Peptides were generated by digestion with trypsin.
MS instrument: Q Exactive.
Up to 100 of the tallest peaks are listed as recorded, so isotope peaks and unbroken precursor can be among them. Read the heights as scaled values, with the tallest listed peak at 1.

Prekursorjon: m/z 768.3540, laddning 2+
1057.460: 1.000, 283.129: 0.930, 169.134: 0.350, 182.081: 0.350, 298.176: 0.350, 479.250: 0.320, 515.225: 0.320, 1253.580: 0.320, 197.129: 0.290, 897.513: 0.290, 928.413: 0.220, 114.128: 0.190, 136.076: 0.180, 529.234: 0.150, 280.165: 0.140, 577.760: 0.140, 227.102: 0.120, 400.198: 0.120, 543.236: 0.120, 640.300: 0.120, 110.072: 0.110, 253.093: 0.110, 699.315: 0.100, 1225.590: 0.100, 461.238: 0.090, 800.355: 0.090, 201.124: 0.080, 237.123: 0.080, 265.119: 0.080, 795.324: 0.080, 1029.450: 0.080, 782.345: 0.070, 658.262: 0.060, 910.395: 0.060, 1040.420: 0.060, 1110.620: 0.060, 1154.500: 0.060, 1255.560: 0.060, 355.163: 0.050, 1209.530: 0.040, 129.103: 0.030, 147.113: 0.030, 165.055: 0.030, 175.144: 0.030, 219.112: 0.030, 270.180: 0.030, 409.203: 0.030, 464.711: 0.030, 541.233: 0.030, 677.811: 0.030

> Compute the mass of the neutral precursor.
The value is 1534.693 Da, the product of (m/z − 1.00728) and 2.

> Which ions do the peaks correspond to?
[(182.08, "y1 +Y"), (283.13, "y2 +T"), (479.25, "y4 +PV"), (400.20, "b3 +VYH"), (515.23, "b4 +D"), (699.32, "b6 +PS"), (800.36, "b7 +T"), (928.41, "b8 +Q"), (464.71, "b8(2+)"), (1057.46, "b9 +E"), (529.23, "b9(2+)"), (577.76, "b10(2+) +P"), (1253.58, "b11 +V"), (677.81, "b12(2+) +T"), (265.12, "y2-18"), (461.24, "y4-18"), (1255.56, "y11-18"), (782.35, "b7-18"), (1225.59, "a11"), (169.13, "int PV-28"), (197.13, "int PV"), (201.12, "int VT"), (227.10, "int EP"), (253.09, "int HD"), (280.17, "int PVT-18"), (298.18, "int PVT"), (355.16, "int QEP"), (110.07, "imm. H"), (136.08, "imm. Y")]

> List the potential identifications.
VYHDPSTQEPVTY [99%]

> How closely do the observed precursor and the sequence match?
Since the calculated m/z is 768.3543, the error works out to -0.4 ppm.

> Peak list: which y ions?
y1, y2 and y4.

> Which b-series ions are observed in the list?
b3, b4, b6, b7, b8, b9, b10, b11 and b12.